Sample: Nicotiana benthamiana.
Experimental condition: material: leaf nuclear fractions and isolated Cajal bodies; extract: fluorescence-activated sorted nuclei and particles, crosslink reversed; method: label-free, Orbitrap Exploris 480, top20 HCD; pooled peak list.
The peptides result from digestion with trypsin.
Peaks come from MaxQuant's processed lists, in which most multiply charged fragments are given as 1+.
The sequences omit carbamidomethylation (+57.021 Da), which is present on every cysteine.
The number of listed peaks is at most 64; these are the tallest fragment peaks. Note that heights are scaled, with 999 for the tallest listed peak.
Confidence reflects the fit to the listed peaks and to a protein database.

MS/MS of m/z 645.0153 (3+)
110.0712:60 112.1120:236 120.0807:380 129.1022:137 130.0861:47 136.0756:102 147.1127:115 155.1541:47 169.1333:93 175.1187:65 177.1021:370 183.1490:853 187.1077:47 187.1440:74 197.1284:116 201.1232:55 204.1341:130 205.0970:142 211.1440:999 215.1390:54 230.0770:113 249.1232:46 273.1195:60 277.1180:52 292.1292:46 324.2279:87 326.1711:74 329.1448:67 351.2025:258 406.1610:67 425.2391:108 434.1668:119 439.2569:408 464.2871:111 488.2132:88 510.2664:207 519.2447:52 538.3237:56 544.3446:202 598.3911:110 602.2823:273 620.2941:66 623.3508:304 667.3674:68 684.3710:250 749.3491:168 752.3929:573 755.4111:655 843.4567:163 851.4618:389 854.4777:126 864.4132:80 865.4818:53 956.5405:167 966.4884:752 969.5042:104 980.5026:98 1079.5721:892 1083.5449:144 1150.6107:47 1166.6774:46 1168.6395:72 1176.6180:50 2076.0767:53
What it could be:
- [Delta:H(2)C(2)]-YSEITFPILSPDPATKK (probable, 85%)
Modified residues: an acetaldehyde adduct on the N-terminus; Monoisotopic mass: 1932.0244 Da; Precursor error: -0.2 ppm; Share of listed intensity explained: 18%; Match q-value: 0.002; Measured neutral mass: 1932.024 Da
Assignments: 120.08 imm(F), 129.10 y1-H2O, 130.09 y1-NH3, 136.08 imm(Y), 147.11 y1, 249.12 a2, 277.12 b2, 406.16 b3, 519.24 b4, 544.34 y5, 602.28 b5-H2O, 620.29 b5, 749.35 b6-H2O, 843.46 y8, 864.41 b7, 956.54 y9, 1166.68 y11